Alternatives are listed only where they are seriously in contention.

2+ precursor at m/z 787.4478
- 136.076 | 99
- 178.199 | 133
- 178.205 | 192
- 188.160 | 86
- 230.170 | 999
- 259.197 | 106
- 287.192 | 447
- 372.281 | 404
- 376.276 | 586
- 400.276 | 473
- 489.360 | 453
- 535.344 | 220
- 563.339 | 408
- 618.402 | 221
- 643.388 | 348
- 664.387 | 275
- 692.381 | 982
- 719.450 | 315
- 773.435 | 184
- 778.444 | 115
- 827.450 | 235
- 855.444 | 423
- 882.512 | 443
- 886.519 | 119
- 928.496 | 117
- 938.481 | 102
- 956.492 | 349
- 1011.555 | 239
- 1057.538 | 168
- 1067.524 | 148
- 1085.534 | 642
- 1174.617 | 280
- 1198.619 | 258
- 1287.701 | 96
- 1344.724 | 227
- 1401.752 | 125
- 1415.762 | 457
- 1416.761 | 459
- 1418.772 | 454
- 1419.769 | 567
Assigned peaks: 376.276 is y1 | 489.360 is y2 | 618.402 is y3 | 719.450 is y4 | 882.512 is y5 | 1011.555 is y6 | 1174.617 is y7 | 1287.701 is y8 | 287.192 is b1 | 400.276 is b2 | 563.339 is b3 | 692.381 is b4 | 855.444 is b5 | 956.492 is b6 | 1085.534 is b7 | 1198.619 is b8 | 938.481 is b6-H2O | 1067.524 is b7-H2O | 259.197 is a1 | 372.281 is a2 | 535.344 is a3 | 664.387 is a4 | 827.450 is a5 | 928.496 is a6 | 1057.538 is a7 | 778.444 is precursor-H2O++ | 136.076 is immonium Y | 230.170 is whole tag
Match: [TMT6plex]-GLYEYTELK[TMT6plex]
Reliability: very high
Modifications: a TMT 6/10/11-plex tag on the N-terminus and a TMT 6/10/11-plex tag on K9 | Calculated mass: 1572.8805 Da | Error: +0.3 ppm | Share of listed intensity explained: 74% | Bonds covered: 8 of 8 | Precursor neutral mass: 1572.881 Da

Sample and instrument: Source organism: Mus musculus. Sample details: run type: fraction series; material: liver; genotype: Hlcs floxed; time: 24 h fasted; tmt mix: eGFP-injected control and iCre-injected Hlcs liver knockout; fraction: 5. Digestion enzyme: trypsin. Instrument used: Orbitrap Fusion Lumos. Fragmentation used: HCD.